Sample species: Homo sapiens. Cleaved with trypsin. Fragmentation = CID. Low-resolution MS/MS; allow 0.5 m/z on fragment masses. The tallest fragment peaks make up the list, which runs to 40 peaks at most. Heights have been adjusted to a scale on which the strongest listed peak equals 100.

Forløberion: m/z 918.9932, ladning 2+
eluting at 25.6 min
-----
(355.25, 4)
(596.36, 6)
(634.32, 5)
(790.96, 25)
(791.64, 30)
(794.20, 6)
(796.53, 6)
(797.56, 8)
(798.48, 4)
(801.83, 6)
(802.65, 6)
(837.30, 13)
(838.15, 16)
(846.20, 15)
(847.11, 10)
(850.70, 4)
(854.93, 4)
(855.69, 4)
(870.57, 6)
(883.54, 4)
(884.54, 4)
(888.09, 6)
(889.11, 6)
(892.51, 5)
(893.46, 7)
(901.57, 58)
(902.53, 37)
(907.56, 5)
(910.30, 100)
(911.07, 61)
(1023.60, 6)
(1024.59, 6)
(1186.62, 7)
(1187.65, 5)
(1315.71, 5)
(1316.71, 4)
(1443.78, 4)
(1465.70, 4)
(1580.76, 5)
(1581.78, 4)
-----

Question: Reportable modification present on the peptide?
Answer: None to report.

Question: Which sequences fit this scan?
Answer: QKHQEYLNSILQHAK
Match confidence: 99%

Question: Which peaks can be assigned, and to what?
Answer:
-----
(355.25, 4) [y3]
(596.36, 6) [y5]
(634.32, 5) [b5-NH3]
(790.96, 25) [y13++]
(791.64, 30) [n/a]
(794.20, 6) [n/a]
(796.53, 6) [n/a]
(797.56, 8) [n/a]
(798.48, 4) [n/a]
(801.83, 6) [n/a]
(802.65, 6) [n/a]
(837.30, 13) [n/a]
(838.15, 16) [n/a]
(846.20, 15) [y14-H2O++ or b14++]
(847.11, 10) [n/a]
(850.70, 4) [n/a]
(854.93, 4) [y14++]
(855.69, 4) [n/a]
(870.57, 6) [n/a]
(883.54, 4) [n/a]
(884.54, 4) [n/a]
(888.09, 6) [n/a]
(889.11, 6) [n/a]
(892.51, 5) [y8-H2O]
(893.46, 7) [y8-NH3]
(901.57, 58) [n/a]
(902.53, 37) [n/a]
(907.56, 5) [n/a]
(910.30, 100) [prec-H2O++]
(911.07, 61) [n/a]
(1023.60, 6) [n/a]
(1024.59, 6) [b8-NH3]
(1186.62, 7) [y10]
(1187.65, 5) [y10 M+1]
(1315.71, 5) [y11]
(1316.71, 4) [y11 M+1]
(1443.78, 4) [y12]
(1465.70, 4) [b12-NH3]
(1580.76, 5) [y13]
(1581.78, 4) [y13 M+1]
-----

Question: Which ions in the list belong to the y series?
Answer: y3, y5, y10, y11, y12, y13 and y14.

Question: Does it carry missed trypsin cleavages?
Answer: Missed cleavages: 1; C-terminal to K2.

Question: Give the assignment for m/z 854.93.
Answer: m/z 854.93 represents y14++, namely the last 14 residues (KHQEYLNSILQHAK), charge 2+.

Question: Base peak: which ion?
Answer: Ion prec-H2O++ is the peak at m/z 910.30: the whole peptide after loss of water.